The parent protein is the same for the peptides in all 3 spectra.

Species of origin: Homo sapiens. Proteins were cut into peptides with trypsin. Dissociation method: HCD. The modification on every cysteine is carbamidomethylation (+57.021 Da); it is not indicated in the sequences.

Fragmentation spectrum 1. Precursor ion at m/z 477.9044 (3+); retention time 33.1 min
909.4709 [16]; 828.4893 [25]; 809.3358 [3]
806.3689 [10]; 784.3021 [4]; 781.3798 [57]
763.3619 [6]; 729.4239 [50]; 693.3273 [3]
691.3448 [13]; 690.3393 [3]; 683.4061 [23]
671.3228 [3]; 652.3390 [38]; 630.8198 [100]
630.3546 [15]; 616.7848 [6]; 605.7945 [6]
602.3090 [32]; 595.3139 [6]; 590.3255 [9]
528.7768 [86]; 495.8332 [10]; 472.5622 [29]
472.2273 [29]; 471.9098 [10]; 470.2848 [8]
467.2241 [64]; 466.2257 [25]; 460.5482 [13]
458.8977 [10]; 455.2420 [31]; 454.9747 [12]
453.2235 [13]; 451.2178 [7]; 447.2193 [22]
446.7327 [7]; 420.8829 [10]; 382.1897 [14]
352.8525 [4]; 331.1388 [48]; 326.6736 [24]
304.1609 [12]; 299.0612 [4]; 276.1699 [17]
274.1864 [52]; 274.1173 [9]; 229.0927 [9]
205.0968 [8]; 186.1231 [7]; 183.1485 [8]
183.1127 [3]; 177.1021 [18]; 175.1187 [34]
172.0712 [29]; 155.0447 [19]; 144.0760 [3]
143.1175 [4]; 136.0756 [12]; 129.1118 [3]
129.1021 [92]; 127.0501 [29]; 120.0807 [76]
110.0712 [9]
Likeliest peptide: GNGFFKEGKYER
Certainty: 0.99
Assigned peaks: y1 = 175.1187, y2 = 304.1609, y3 = 467.2241, y4 = 595.3139, y5 = 652.3390, y5^2+ = 326.6736, y6 = 781.3798, y7 = 909.4709, y7^2+ = 455.2420, y8^2+ = 528.7768, y9^2+ = 602.3090, y10^2+ = 630.8198, y10^3+ = 420.8829, y11^3+ = 458.8977, b2 = 172.0712, b3 = 229.0927, y6-H2O^2+ = 382.1897, y7-NH3^2+ = 446.7327, b2-NH3 = 155.0447, a2 = 144.0760, precursor-NH3^3+ = 472.2273, internal GF-CO = 177.1021, internal GK = 186.1231, internal GF = 205.0968, internal FK = 276.1699, imm F = 120.0807, imm R = 129.1118, imm Y = 136.0756, precursor-NH3^3+ 13C = 472.5622

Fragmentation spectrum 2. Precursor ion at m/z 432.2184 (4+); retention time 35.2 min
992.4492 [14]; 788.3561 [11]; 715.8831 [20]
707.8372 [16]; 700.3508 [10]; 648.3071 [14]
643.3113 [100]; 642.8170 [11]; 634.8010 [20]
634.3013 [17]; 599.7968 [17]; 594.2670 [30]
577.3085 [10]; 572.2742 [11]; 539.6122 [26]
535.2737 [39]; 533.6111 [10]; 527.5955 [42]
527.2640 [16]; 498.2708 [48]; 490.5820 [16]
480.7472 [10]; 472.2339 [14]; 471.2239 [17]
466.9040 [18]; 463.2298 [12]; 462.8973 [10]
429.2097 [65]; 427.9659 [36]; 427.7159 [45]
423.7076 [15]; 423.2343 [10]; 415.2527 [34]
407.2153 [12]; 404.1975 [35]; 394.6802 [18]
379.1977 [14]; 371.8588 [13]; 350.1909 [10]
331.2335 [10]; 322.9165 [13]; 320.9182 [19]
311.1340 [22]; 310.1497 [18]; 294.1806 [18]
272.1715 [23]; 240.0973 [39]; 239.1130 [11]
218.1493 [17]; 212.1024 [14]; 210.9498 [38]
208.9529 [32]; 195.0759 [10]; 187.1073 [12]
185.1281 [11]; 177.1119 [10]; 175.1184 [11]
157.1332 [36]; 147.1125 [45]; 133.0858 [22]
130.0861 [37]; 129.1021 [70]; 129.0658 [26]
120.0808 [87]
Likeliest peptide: QQAISEKDRGN(+0.98)GFFK
Certainty: 0.99
Assigned peaks: y1 = 147.1125, y2 = 294.1806, y4 = 498.2708, y8^2+ = 471.2239, y9^2+ = 535.2737, y10^2+ = 599.7968, y12^3+ = 466.9040, y13^3+ = 490.5820, b10^3+ = 371.8588, b12^2+ = 643.3113, b12^3+ = 429.2097, y1-H2O = 129.1021, y1-NH3 = 130.0861, b2-H2O = 239.1130, b2-NH3 = 240.0973, b3-H2O = 310.1497, b3-NH3 = 311.1340, b4-H2O = 423.2343, b12-H2O^2+ = 634.3013, b12-NH3^2+ = 634.8010, b13-H2O^2+ = 707.8372, precursor-H2O^4+ = 427.7159, precursor-NH3^4+ = 427.9659, internal AI-CO = 157.1332, internal AI = 185.1281, imm F = 120.0808

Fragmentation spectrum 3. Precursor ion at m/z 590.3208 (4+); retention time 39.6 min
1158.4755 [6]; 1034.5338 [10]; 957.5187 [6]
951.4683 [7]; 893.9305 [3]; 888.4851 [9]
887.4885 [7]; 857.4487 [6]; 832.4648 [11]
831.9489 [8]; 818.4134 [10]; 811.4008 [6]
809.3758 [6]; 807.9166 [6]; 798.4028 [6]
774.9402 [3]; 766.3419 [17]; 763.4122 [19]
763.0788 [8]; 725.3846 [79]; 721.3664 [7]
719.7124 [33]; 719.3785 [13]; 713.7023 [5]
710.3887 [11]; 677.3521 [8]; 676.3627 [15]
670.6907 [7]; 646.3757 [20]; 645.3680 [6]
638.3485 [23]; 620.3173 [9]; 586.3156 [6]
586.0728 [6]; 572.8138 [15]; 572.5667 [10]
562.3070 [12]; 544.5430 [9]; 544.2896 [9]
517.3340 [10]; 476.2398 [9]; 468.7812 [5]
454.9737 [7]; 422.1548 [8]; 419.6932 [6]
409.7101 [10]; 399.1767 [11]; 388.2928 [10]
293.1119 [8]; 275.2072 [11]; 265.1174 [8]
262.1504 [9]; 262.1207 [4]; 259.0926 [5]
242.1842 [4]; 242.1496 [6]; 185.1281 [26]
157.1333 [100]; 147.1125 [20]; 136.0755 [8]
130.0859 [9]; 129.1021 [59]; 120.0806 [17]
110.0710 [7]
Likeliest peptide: ALFNHIDKSGLKDSSVEELKK
Certainty: 0.99
Assigned peaks: y1 = 147.1125, y2 = 275.2072, y3 = 388.2928, y4 = 517.3340, y5 = 646.3757, y9 = 1034.5338, y13^2+ = 710.3887, y15^2+ = 831.9489, y16^2+ = 888.4851, y17^3+ = 638.3485, y18^3+ = 676.3627, y19^3+ = 725.3846, y19^4+ = 544.2896, y20^3+ = 763.0788, b2 = 185.1281, b7 = 811.4008, y1-H2O = 129.1021, y1-NH3 = 130.0859, y10-H2O^2+ = 572.8138, a2 = 157.1333, internal LK = 242.1842, internal EE = 259.0926, internal FNH = 399.1767, imm H = 110.0710, imm F = 120.0806, y19^4+ 13C = 544.5430, y20^3+ 13C = 763.4122

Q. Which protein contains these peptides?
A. RNA polymerase II-associated protein 3 (RPAP3, Q9H6T3).

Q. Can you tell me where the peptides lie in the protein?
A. QQAISEKDRGNGFFK (280-294), GNGFFKEGKYER (289-300), ALFNHIDKSGLKDSSVEELKK (641-661).

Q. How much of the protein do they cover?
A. Covered residues: 42/665 (6%).